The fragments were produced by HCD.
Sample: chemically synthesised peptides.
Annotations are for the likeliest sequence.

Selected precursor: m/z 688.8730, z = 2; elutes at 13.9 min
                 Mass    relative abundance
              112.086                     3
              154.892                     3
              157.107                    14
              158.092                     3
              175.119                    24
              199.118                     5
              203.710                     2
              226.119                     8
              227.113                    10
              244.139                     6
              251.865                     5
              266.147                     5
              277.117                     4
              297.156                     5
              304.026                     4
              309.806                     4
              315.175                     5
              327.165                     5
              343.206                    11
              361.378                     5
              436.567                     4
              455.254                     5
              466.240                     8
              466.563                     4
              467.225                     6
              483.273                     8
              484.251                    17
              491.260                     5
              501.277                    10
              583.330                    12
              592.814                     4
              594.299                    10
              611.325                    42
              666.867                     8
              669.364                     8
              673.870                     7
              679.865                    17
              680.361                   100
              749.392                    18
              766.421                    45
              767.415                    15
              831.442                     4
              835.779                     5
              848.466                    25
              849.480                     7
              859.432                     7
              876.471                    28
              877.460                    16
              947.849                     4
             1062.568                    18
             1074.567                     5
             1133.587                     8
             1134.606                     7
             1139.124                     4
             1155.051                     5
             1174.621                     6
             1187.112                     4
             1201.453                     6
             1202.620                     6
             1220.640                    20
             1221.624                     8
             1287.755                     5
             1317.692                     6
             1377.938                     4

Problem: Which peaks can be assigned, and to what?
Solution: 112.086 = Imm-R-17; 157.107 = y1-18; 158.092 = y1-17; 175.119 = y1; 226.119 = internal-QP; 227.113 = b2-17; 244.139 = b2; 266.147 = internal-PPA; 297.156 = b6-18^2+; 315.175 = b3; 327.165 = internal-PQT; 466.240 = b5-17; 483.273 = b5; 484.251 = y4-17; 491.260 = internal-PAQPP; 501.277 = y4; 583.330 = a6; 592.814 = b12-18^2+; 594.299 = b6-17; 611.325 = b6; 669.364 = y6; 679.865 = precursor-18^2+; 680.361 = precursor-17^2+; 749.392 = y7-17; 766.421 = y7; 859.432 = b9-17; 876.471 = b9; 877.460 = y8-17; 1062.568 = y10; 1133.587 = y11; 1202.620 = b12; 1220.640 = y12

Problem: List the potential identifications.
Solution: RSAPAQPPAPQTR
Match confidence: 99%

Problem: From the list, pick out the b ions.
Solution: b2, b3, b5, b6, b9 and b12.